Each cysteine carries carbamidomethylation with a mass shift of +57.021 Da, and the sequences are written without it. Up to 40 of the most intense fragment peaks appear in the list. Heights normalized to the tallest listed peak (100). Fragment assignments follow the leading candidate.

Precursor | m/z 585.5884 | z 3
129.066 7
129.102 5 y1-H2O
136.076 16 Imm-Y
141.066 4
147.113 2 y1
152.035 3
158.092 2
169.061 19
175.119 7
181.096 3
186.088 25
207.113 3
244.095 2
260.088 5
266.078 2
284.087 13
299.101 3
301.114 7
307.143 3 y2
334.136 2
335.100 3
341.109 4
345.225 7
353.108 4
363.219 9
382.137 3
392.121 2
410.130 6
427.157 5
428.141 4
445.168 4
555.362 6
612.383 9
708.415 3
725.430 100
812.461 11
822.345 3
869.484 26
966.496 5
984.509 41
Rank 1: YCDNQYKEYALCK
Match probability: 60%
Precursor neutral mass: 1753.743 Da

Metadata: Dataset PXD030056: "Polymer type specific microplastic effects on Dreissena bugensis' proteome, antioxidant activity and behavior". organism=Dreissena rostriformis bugensis. Digestion was done with trypsin. Data were collected on Q Exactive HF-X.